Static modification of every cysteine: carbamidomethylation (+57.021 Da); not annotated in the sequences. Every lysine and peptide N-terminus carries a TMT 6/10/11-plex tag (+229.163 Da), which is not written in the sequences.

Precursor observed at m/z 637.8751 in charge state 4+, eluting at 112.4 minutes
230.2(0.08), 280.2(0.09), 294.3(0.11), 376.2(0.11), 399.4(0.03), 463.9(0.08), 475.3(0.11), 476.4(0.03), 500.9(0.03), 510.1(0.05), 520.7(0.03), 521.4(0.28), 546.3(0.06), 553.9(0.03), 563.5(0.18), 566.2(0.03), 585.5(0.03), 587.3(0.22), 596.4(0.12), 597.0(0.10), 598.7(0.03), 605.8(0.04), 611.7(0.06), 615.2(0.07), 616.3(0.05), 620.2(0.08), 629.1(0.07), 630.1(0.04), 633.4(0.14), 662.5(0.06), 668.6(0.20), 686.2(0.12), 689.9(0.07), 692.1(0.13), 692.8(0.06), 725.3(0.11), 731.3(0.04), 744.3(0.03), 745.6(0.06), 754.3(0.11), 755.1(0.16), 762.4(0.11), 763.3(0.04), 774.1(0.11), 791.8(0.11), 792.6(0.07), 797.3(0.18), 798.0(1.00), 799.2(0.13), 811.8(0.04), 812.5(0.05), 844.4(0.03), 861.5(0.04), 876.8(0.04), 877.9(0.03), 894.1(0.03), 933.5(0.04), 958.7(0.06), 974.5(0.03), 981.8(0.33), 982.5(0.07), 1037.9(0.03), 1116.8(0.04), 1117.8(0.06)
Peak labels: [(376.2, "y1 +K"), (475.3, "y2 +V"), (546.3, "y3 +A"), (633.4, "y4 +S"), (762.4, "y5 +E"), (861.5, "y6 +V"), (689.9, "y8^2+ +KC"), (754.3, "y9^2+ +E"), (811.8, "y10^2+ +D"), (981.8, "y13^2+ +PLE"), (587.3, "b1 +K"), (294.3, "b1^2+"), (463.9, "b4^2+ +PLE"), (521.4, "b5^2+ +D"), (563.5, "b8^3+ +EKC"), (894.1, "b9^2+ +V"), (596.4, "b9^3+"), (958.7, "b10^2+ +E"), (668.6, "b11^3+ +S"), (692.1, "b12^3+ +A"), (725.3, "b13^3+ +V"), (476.4, "y2 M+1"), (763.3, "y5 M+1")]
Shortlist:
1) KPLEDEKCVESAVK	near certain
PTMs: only the fixed ones | Elemental formula: C101[13C]16H198N22[15N]4O33S | Monoisotopic mass: 2547.4754 Da | Precursor mass error: -1.6 ppm | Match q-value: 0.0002 | Source protein: Glutathione S-transferase alpha-3 (Gsta3, P04904)

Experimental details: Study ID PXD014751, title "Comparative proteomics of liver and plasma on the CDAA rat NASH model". Source species: Rattus norvegicus. Sample details: strain: Han Wistar (RjHan:WI); time: 12 weeks on diet; diet: CDAA and CSAA animals mixed in one TMT plex. The digestion used trypsin. The spectra come from Orbitrap Fusion Lumos, and fragmentation was by CID. Fragment tolerance: 0.5 m/z.